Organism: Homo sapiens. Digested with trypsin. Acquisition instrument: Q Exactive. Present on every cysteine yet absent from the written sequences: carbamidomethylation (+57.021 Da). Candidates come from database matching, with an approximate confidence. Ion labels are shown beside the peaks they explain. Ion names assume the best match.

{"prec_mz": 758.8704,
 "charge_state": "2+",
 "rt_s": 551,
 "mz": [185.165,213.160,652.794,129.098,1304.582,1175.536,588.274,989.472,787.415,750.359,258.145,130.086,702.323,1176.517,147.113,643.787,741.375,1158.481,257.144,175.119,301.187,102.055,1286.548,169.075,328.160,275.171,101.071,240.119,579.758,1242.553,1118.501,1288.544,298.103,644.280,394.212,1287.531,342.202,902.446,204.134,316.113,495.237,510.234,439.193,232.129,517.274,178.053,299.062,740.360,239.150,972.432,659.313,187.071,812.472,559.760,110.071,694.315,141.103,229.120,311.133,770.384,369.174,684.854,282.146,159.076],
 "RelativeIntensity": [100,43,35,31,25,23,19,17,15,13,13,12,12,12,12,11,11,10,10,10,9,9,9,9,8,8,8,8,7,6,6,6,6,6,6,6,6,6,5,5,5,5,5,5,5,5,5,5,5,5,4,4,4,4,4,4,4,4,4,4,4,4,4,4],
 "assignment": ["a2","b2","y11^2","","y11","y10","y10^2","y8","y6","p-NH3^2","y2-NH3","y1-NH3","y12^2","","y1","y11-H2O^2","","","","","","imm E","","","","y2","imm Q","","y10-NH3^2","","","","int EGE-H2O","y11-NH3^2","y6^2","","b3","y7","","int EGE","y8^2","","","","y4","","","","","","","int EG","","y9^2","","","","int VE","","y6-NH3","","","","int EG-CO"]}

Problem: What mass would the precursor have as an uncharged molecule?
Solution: 1515.726 Da, i.e. (m/z − 1.00728) × 2.

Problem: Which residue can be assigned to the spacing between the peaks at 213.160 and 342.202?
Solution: The match is glutamate (E): gap 129.042, residue mass 129.043.

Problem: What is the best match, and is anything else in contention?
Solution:
* LVEGESDNRNQQK 0.99

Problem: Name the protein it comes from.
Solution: Metastasis-associated protein MTA2 (MTA2, O94776), residues 161 to 173.

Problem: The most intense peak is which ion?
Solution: m/z 185.165 = a2; the first 2 residues (LV), charge 1+, minus CO.

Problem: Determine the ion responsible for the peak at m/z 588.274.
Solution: Peak at m/z 588.274, assigned y10^2: the last 10 residues (GESDNRNQQK), charge 2+.